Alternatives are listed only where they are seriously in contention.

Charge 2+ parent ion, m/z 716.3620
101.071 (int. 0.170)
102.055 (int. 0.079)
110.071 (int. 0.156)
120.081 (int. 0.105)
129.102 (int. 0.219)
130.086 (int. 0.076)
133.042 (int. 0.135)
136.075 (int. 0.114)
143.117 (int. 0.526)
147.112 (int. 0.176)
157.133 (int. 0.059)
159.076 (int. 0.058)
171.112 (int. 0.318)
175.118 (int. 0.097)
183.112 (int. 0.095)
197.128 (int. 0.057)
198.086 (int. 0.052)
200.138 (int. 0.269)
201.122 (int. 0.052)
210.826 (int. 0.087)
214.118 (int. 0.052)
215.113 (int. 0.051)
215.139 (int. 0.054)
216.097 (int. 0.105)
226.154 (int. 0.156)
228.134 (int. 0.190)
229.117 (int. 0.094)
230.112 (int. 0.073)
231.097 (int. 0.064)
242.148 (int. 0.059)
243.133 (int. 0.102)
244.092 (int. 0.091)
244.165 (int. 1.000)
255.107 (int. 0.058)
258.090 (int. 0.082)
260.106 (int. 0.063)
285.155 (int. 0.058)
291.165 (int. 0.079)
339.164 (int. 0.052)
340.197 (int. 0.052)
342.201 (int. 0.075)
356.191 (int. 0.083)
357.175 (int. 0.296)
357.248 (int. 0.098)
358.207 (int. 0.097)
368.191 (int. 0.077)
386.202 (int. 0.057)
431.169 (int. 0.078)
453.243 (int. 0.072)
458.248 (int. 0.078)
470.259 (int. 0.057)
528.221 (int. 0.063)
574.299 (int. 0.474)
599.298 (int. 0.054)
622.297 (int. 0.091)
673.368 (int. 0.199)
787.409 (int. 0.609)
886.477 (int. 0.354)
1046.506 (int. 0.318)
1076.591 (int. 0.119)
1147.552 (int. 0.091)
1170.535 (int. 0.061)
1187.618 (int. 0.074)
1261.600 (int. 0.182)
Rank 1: GLGGTC[Carbamidomethyl]VNVGC[Carbamidomethyl]IPK
How sure: 99%
Not ruled out: none found
Formula: C59H102N18O19S2
Precursor error: +5.9 ppm
Cleavages seen: 11 of 13
Precursor neutral mass: 1430.709 Da
Cleavage: one end was not made by the enzyme
Order not shown by the fragments: G1-L2, G10-C11
Peak annotations:
147.11 → y1
244.17 → y2
357.25 → y3
574.30 → y5
673.37 → y6
787.41 → y7
886.48 → y8
1046.51 → y9
1147.55 → y10
1261.60 → y12
171.11 → b2
228.13 → b3
285.16 → b4
386.20 → b5
129.10 → y1-H2O
130.09 → y1-NH3
226.15 → y2-H2O
622.30 → y12-H2O^2
368.19 → b5-H2O
528.22 → b6-H2O
1170.54 → b12-H2O
143.12 → a2
200.14 → a3
358.21 → a5
159.08 → internal GT
198.09 → internal GGT-H2O
214.12 → internal VN
216.10 → internal GGT
260.11 → internal C[Carbamidomethyl]V
431.17 → internal NVGC[Carbamidomethyl]
133.04 → immonium C(cam)

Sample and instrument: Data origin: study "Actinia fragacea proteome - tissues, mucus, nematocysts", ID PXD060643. organism=Actinia fragacea. Recorded for this sample: extract: SDT buffer protein extract, trypsin digest. For digestion, trypsin was used. The instrument was Q Exactive HF.